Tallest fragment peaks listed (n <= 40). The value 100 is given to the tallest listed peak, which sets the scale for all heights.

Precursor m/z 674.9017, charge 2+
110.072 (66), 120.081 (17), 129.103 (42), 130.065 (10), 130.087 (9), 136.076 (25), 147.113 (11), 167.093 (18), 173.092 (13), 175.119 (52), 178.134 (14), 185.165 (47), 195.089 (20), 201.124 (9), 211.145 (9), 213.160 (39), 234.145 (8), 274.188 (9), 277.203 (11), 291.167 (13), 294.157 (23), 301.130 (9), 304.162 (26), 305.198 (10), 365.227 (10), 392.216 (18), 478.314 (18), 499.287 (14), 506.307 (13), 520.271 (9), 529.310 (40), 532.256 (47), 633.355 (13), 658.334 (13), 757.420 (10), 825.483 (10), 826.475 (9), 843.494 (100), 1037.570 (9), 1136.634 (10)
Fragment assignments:
- 110.072: Imm-H
- 129.103: y1-H2O
- 130.087: y1-NH3
- 147.113: y1
- 167.093: internal-GH-CO
- 185.165: a2
- 195.089: internal-GH
- 211.145: internal-PL
- 213.160: b2
- 234.145: y2
- 291.167: y3
- 294.157: internal-VGH
- 392.216: y4
- 478.314: a5
- 506.307: b5
- 520.271: y5
- 633.355: y6
- 825.483: y8-H2O
- 826.475: y8-NH3
- 843.494: y8
- 1037.570: y10
- 1136.634: y11
Best candidate: IVVGHPLLQTGSK - firm, 99%
PTMs: none
Elemental formula: C61H105N17O17
Mass error: +1.0 ppm
Intensity explained: 60%
From protein: Sorting nexin-3 (snx-3, Q7SH92)
Residues: 114-126
Measured neutral mass: 1347.789 Da

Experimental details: Taxonomy: Neurospora crassa. Experimental condition: strain: FGSC 2489; genotype: wild type; medium: Vogel's salts, pre-grown on 2% sucrose; treatment: D-galacturonic acid + L-rhamnose; dose: 1 mM each; time: 2 minute. Peptides were produced with trypsin as the protease. Recorded on Q Exactive.